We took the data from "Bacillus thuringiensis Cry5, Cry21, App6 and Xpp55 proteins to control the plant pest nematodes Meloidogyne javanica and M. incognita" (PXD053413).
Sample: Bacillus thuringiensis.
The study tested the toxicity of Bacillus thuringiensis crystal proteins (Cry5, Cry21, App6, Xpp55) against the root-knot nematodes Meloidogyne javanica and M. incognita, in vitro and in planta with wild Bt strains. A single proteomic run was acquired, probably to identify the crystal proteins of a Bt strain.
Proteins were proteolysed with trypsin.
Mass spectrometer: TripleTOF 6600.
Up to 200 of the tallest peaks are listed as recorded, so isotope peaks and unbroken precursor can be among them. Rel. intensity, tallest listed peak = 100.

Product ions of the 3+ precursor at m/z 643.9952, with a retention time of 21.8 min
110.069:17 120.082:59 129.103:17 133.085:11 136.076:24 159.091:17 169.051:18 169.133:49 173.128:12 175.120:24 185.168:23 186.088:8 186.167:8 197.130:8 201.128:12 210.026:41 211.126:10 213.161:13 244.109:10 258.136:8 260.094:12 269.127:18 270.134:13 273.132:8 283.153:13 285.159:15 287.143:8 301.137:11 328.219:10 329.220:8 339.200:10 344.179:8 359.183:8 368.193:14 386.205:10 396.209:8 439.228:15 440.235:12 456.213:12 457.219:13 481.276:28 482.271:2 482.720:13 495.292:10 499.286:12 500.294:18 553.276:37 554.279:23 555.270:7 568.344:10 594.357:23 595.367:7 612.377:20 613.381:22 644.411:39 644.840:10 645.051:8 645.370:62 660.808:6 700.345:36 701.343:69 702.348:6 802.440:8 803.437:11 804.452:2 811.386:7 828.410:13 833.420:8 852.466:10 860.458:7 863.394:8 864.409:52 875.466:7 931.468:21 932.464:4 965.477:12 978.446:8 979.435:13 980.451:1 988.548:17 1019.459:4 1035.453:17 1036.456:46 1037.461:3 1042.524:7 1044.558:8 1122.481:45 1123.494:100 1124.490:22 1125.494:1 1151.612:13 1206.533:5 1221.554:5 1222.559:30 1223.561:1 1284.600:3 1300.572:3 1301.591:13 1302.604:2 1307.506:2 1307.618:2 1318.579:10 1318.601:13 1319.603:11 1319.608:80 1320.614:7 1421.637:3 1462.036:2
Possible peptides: {"IVGQTIPVSGDYFNYTR": 0.99}
Modified residues: none
Elemental formula: C88H132N22O27
Theoretical neutral mass: 1928.9632 Da
Precursor error: +0.3 ppm
Intensity explained: 27%
Bonds covered: 12 of 16
Observed mass: 1928.964 Da
Stretches of unproven order: I1-V2, G3-T5, Y15-T16
Annotated peaks: y1 = 175.120; y3 = 439.228; y4 = 553.276; y5 = 700.345; y6 = 863.394; y7 = 978.446; y8 = 1035.453; y9 = 1122.481; y10 = 1221.554; y11 = 1318.601; b2 = 213.161; b5 = 499.286; b6 = 612.377; y11-18 = 1300.572; y11-17 = 1301.591; b5-18 = 481.276; b6-18 = 594.357; a2 = 185.168; internal-VGQT = 386.205; immonium F = 120.082; immonium Y = 136.076; y4 iso1 = 554.279; y11-17 iso1 = 1302.604; y11 iso1 = 1319.603; y11 iso2 = 1320.614